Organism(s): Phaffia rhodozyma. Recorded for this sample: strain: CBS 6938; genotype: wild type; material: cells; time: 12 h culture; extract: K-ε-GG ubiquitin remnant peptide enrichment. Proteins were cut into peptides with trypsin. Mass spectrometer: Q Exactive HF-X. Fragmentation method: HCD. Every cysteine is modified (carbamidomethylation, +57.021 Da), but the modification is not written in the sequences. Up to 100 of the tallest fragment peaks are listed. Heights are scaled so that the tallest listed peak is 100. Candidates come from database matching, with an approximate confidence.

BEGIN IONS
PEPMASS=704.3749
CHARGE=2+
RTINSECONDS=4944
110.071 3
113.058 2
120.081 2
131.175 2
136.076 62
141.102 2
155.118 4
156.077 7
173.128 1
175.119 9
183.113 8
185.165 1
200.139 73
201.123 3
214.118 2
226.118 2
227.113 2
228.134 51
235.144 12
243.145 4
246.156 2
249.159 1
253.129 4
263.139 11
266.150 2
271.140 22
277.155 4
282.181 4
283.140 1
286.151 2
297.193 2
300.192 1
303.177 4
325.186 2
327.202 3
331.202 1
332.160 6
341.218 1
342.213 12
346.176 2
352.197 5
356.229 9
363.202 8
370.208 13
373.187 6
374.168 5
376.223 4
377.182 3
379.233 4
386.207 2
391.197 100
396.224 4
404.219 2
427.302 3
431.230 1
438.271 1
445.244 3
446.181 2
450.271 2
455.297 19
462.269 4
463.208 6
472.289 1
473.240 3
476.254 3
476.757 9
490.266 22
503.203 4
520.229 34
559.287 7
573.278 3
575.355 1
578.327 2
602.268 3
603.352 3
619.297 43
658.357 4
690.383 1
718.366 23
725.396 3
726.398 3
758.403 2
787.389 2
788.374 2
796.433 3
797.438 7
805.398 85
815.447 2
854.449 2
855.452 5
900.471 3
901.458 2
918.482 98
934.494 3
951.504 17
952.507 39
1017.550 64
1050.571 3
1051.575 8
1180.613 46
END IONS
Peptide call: NLYVISVVGCGAR
Certainty: 0.99
Theoretical neutral mass: 1406.7340 Da | Error: +0.9 ppm | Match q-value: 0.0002 | Protein's organism: Phaffia rhodozyma | Order not fixed by the main ion series: N1-L2
What each peak is: 136.076 immonium Y, 173.128 internal IS-CO, 175.119 y1, 183.113 internal IS-H2O, 200.139 a2, 201.123 internal IS, 228.134 b2, 235.144 internal YV-CO, 246.156 y2, 249.159 internal LY-CO, 263.139 internal YV, 277.155 internal LY, 282.181 internal VIS-H2O, 286.151 y3-NH3, 300.192 internal VIS, 303.177 y3, 363.202 a3, 373.187 b3-H2O, 374.168 b3-NH3, 376.223 internal LYV, 391.197 b3, 446.181 y4-NH3, 462.269 a4, 463.208 y4, 473.240 b4-NH3, 490.266 b4, 503.203 y5-NH3, 520.229 y5, 575.355 a5, 602.268 y6-NH3, 603.352 b5, 619.297 y6, 690.383 b6, 718.366 y7, 787.389 y8-H2O, 788.374 y8-NH3, 805.398 y8, 900.471 y9-H2O, 901.458 y9-NH3, 918.482 y9, 1017.550 y10, 1180.613 y11